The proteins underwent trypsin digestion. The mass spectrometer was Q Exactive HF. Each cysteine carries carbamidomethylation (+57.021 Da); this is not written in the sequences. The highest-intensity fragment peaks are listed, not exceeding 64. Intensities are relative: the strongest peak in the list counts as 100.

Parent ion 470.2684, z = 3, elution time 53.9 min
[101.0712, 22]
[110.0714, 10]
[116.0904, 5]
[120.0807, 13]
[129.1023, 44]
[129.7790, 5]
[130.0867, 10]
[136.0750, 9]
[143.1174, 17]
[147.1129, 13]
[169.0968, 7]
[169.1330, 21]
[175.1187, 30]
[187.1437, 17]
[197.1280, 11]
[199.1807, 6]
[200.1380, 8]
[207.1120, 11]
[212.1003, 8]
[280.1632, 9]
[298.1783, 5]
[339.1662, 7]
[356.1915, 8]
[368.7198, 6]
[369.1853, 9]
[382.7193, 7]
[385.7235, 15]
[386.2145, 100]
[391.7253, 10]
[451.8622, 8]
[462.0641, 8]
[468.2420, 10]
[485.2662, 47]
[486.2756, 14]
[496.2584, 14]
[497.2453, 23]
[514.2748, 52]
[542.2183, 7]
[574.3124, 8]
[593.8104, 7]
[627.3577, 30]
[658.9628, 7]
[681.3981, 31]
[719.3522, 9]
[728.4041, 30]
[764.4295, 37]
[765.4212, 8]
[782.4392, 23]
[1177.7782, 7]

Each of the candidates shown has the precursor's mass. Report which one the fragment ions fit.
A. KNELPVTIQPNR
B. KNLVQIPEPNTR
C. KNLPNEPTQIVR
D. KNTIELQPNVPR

A, that is, KNELPVTIQPNR. Match counts for b and y ions: 9 for A, 1 for B, 1 for C and 1 for D.

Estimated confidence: 0.99
Interpreted peaks:
101.0712	imm(Q)
169.1330	internal-PV-CO
175.1187	y1
197.1280	internal-PV
280.1632	internal-PVT-H2O
298.1783	internal-PVT
356.1915	y6-NH3^2+
369.1853	y3-NH3
382.7193	b7-H2O^2+
386.2145	y3
391.7253	b7^2+
468.2420	b4-NH3
485.2662	b4
497.2453	y4-NH3
514.2748	y4
627.3577	y5
681.3981	b6
728.4041	y6
764.4295	b7-H2O
765.4212	b7-NH3
782.4392	b7